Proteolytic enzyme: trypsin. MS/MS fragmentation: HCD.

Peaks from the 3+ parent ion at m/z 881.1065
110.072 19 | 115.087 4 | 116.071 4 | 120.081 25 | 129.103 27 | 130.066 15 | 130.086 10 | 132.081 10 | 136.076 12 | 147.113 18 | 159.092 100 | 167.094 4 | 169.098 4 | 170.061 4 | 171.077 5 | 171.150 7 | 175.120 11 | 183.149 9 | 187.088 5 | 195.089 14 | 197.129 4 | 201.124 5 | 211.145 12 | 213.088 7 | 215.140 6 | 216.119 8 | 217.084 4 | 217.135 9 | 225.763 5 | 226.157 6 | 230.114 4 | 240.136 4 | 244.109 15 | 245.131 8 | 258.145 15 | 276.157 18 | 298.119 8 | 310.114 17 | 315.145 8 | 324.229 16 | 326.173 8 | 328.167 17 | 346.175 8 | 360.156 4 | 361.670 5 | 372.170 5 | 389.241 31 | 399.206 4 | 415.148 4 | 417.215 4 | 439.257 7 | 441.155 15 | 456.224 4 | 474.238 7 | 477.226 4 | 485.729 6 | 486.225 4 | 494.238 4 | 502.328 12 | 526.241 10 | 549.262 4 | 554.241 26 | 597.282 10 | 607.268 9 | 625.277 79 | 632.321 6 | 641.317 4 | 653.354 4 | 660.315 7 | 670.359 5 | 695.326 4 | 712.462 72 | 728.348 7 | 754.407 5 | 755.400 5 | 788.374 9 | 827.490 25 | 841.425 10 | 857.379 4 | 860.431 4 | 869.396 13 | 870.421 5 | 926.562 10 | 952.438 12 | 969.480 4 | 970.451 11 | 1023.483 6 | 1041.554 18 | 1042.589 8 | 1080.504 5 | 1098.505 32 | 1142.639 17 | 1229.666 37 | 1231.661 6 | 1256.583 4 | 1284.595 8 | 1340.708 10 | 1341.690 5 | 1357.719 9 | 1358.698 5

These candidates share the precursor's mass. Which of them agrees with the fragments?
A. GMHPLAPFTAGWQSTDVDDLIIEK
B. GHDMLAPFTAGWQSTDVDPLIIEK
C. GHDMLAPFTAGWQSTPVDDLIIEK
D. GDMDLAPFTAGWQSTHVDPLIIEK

B; GHDMLAPFTAGWQSTDVDPLIIEK.

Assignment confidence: almost certain
Peak identities: 110.07 -> Imm-H | 120.08 -> Imm-F | 129.10 -> y1-H2O | 130.07 -> y2-NH3++ | 130.09 -> y1-NH3 | 147.11 -> y1 | 159.09 -> Imm-W | 167.09 -> a2 | 169.10 -> int AP | 183.15 -> int PL-CO | 195.09 -> b2 | 211.15 -> int PL | 213.09 -> int DP | 217.08 -> int TD | 230.11 -> int TAG | 244.11 -> int GW | 245.13 -> int ML | 258.15 -> y2-H2O | 276.16 -> y2 | 310.11 -> b3 | 315.15 -> int WQ | 324.23 -> int PLI | 326.17 -> int DPL | 328.17 -> int PFT-H2O | 346.18 -> int PFT | 361.67 -> b7++ | 372.17 -> int GWQ | 389.24 -> y3 | 417.22 -> int APFT | 439.26 -> int DPLI | 441.16 -> b4 | 474.24 -> int PFTAG | 485.73 -> b9++ | 502.33 -> y4 | 554.24 -> b5 | 597.28 -> a6 | 607.27 -> b6-H2O | 625.28 -> b6 | 660.32 -> int PFTAGW | 670.36 -> y12-H2O++ | 712.46 -> y6 | 827.49 -> y7 | 869.40 -> b8 | 926.56 -> y8 | 952.44 -> b9-H2O | 970.45 -> b9 | 1023.48 -> b10-H2O | 1080.50 -> b11-H2O | 1098.51 -> b11 | 1142.64 -> y10 | 1229.67 -> y11 | 1284.60 -> b12 | 1340.71 -> y12-NH3 | 1357.72 -> y12